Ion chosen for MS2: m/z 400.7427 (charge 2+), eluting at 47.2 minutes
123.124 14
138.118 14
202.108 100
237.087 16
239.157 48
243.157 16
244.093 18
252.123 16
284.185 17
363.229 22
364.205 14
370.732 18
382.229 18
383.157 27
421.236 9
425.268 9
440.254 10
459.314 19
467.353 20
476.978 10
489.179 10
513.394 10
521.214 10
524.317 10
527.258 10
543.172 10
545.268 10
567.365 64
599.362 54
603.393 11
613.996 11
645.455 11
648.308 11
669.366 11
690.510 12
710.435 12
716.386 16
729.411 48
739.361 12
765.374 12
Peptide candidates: no confident match
Neutral mass: 799.471 Da

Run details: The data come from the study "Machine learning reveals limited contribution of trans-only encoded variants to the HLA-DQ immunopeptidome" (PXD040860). Sample species: Homo sapiens. Conditions of this sample: run type: fraction series; strain: IHW09023; material: HLA-homozygous B lymphoblastoid cells; medium: RPMI with 15% fetal bovine serum and sodium pyruvate; extract: HLA-DQ-bound peptides (SPVL3 antibody affinity eluate); fraction: RP-HPLC fraction 27. Enzyme field: none; sample not digested. Instrument = TripleTOF 5600.